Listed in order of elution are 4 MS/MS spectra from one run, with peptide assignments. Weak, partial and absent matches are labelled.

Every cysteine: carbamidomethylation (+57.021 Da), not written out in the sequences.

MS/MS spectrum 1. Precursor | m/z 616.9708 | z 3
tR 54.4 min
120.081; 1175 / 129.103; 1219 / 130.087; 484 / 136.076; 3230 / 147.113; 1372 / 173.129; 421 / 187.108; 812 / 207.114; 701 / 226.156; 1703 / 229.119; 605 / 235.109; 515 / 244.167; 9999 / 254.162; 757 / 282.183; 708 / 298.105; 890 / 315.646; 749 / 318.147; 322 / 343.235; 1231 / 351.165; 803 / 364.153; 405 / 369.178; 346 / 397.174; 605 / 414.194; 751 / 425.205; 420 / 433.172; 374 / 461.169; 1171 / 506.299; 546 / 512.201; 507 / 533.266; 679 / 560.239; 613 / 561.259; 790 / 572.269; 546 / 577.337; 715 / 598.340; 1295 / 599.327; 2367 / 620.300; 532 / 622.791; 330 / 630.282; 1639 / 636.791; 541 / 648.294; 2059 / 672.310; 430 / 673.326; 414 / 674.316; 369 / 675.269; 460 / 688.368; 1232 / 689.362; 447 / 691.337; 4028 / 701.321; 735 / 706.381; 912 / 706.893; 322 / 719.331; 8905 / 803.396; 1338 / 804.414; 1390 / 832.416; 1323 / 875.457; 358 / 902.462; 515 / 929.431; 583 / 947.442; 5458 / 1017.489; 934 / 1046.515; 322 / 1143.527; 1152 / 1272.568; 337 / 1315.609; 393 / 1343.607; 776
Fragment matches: none
Peptide candidates: no peptide assigned
Measured neutral mass: 1847.891 Da

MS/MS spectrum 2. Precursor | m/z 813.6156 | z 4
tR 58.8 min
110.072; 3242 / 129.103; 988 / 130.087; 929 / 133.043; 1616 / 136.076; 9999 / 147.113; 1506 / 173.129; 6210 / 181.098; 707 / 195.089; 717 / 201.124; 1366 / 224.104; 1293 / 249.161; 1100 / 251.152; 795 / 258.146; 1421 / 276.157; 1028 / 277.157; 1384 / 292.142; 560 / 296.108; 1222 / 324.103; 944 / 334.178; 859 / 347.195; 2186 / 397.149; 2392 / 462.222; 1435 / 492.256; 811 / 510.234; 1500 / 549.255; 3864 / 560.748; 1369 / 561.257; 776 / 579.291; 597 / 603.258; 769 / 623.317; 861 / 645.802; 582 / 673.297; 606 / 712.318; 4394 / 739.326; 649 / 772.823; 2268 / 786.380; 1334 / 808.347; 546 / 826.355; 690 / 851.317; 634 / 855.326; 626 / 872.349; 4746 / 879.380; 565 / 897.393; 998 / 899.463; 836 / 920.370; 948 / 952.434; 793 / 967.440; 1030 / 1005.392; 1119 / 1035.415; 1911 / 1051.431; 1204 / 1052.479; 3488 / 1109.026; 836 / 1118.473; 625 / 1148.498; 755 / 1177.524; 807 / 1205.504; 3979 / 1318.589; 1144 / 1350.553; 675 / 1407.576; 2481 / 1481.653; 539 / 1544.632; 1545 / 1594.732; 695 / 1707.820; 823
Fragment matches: {"147.11": "y1+", "276.16": "y2+", "347.20": "y3+", "462.22": "y4+", "549.26": "y5+", "712.32": "y6+", "872.35": "y7+", "1035.42": "y8+", "1350.55": "y11+", "1407.58": "y12+", "1544.63": "y13+", "772.82": "y13++", "967.44": "y16++", "201.12": "b2+", "258.15": "b3+", "492.26": "b5+", "579.29": "b6+", "739.33": "b7+", "826.36": "b8+", "897.39": "b9+", "1051.43": "b11+", "1205.50": "b13+", "603.26": "b13++", "1318.59": "b14+", "1481.65": "b15+", "1594.73": "b16+", "1707.82": "b17+", "1052.48": "b21++", "1109.03": "b22++", "129.10": "y1-H2O+", "130.09": "y1-NH3+", "855.33": "y7-NH3+", "808.35": "b8-H2O+", "879.38": "b9-H2O+", "173.13": "a2+", "195.09": "int. HG", "249.16": "int. LY-CO", "251.15": "int. IH", "277.16": "int. LY", "292.14": "int. GPH", "296.11": "int. YC-CO", "324.10": "int. YC", "334.18": "int. GLY", "397.15": "int. HGSD", "110.07": "imm H", "133.04": "imm C(cam)", "136.08": "imm Y"}
Peptide candidates: {"SLGPHSCSAN(-17.03)GPGLYLIHGSDLYCYSDAEK": "70%", "something else": "30%"}
Measured neutral mass: 3250.433 Da

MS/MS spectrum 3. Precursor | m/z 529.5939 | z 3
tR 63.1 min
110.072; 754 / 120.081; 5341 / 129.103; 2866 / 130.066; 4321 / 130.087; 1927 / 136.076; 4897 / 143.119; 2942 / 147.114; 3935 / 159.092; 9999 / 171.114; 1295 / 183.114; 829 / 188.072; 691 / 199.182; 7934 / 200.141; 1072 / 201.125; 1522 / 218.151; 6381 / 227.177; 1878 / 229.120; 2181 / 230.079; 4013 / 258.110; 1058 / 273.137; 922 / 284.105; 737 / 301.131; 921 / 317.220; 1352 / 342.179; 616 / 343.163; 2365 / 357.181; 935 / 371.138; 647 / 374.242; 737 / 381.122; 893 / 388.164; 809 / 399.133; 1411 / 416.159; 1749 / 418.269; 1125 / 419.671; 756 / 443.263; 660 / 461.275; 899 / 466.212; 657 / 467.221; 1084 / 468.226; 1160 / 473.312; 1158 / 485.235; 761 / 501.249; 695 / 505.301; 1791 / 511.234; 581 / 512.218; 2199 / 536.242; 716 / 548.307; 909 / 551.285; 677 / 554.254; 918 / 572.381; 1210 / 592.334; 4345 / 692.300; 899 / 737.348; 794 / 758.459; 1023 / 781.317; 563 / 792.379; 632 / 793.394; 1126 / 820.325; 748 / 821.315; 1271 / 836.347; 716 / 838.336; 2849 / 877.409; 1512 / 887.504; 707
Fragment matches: {"147.11": "y1+", "218.15": "y2+", "317.22": "y3+", "418.27": "y4+", "505.30": "y5+", "592.33": "y6+", "737.35": "y13++", "227.18": "b2+", "781.32": "b6+", "129.10": "y1-H2O+", "130.09": "y1-NH3+", "200.14": "y2-H2O+", "201.13": "y2-NH3+", "199.18": "a2+", "416.16": "int. NWD", "159.09": "imm W"}
Peptide candidates: {"LLDNWDTLSSTVAK and an aluminium ion in place of three protons (+23.958 Da), position not fixed by the fragments": "90%"}
Source protein: Apolipoprotein A-I (APOA1, A0A6J2BWZ3) | Position in protein: 69-82 | Taxon: Zalophus californianus | Measured neutral mass: 1585.760 Da

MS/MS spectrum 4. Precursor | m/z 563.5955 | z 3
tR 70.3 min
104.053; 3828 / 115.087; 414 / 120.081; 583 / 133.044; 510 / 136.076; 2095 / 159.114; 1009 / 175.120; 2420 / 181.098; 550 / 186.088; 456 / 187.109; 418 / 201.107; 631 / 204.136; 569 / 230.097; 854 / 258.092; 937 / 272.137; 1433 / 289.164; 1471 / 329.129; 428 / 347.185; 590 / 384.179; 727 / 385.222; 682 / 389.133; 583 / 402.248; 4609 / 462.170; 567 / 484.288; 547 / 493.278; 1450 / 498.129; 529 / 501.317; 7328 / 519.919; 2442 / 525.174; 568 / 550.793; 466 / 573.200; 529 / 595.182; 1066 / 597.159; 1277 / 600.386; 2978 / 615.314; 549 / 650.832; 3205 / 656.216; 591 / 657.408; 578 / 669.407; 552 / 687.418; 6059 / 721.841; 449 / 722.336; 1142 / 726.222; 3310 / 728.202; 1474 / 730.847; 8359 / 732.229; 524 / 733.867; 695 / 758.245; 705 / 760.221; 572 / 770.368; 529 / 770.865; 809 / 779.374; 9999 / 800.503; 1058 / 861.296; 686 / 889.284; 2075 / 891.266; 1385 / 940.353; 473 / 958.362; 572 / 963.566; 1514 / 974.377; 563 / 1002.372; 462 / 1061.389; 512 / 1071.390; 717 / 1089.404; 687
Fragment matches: {"175.12": "y1+", "289.16": "y2+", "402.25": "y3+", "501.32": "y4+", "600.39": "y5+", "687.42": "y6+", "800.50": "y7+", "963.57": "y8+", "550.79": "y9++", "615.31": "y10++", "650.83": "y11++", "730.85": "y12++", "779.37": "y13++", "519.92": "y13+++", "389.13": "b3+", "726.22": "b6+", "889.28": "b7+", "1002.37": "b8+", "1089.40": "b9+", "272.14": "y2-NH3+", "385.22": "y3-NH3+", "484.29": "y4-NH3+", "669.41": "y6-H2O+", "721.84": "y12-H2O++", "722.34": "y12-NH3++", "770.37": "y13-H2O++", "770.87": "y13-NH3++", "1071.39": "b9-H2O+", "201.11": "a2+", "861.30": "a7+", "974.38": "a8+", "159.11": "int. SV-CO", "187.11": "int. SV", "230.10": "int. PC-CO", "258.09": "int. PC", "329.13": "int. PCA", "498.13": "int. CAED(+21.98)", "595.18": "int. PCAED(+21.98)", "758.25": "int. PCAED(+21.98)Y", "104.05": "imm M", "133.04": "imm C(cam)", "136.08": "imm Y"}
Peptide candidates: {"MPCAEDYLSVVLNR + a sodium ion in place of a proton (+21.982 Da) (site open)": "90%"}
Source protein: Albumin (ALB, A0A6J2DJK1) | Position in protein: 470-483 | Taxon: Zalophus californianus | Measured neutral mass: 1687.765 Da

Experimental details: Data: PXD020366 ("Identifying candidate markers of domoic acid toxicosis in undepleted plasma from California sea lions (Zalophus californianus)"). The biological source of the sample is Zalophus californianus. Re-analysis of undepleted plasma from California sea lions with or without chronic domoic acid toxicosis, to find candidate protein markers of the disease. 31 plasma samples (14 with toxicosis, 17 without) were analysed in randomized order by label-free shotgun proteomics, with a pooled sample as technical replicate. Conditions of this sample: material: plasma, undepleted. The digesting enzyme was trypsin. Instrument | Orbitrap Fusion Lumos.